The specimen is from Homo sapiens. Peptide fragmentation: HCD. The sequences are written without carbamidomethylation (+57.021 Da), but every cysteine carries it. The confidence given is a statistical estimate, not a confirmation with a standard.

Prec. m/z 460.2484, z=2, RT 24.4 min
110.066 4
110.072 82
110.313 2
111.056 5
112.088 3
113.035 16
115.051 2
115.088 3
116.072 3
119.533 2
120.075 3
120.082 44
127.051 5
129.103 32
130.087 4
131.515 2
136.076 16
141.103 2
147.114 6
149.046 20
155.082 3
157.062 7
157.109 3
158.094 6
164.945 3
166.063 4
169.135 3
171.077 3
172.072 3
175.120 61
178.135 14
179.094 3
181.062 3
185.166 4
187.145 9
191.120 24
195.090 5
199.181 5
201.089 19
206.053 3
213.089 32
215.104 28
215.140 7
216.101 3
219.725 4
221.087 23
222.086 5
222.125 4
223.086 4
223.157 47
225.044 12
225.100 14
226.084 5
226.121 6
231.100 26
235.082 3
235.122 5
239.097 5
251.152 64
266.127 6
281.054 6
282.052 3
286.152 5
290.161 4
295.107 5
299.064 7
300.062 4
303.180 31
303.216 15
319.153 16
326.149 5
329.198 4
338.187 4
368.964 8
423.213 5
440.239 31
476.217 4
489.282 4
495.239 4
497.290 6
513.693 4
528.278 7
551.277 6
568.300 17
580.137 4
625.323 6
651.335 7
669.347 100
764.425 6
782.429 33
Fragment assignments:
mz,ion
175.120,y1 +R
303.180,y2 +Q
440.239,y3 +H
568.300,y4 +Q
669.347,y5 +T
782.429,y6 +L
251.152,b2 +HL
157.109,y1-H2O
158.094,y1-NH3
286.152,y2-NH3
423.213,y3-NH3
551.277,y4-NH3
651.335,y5-H2O
764.425,y6-H2O
223.157,a2
187.145,internal LT-CO
215.140,internal LT
266.127,internal QH
110.072,imm(H)
112.088,imm(R-NH3)
Candidate: HLTQHQR
How sure: 0.99
Other candidates: none in contention
Monoisotopic mass: 918.4784 Da; Cleavages seen: 6 of 6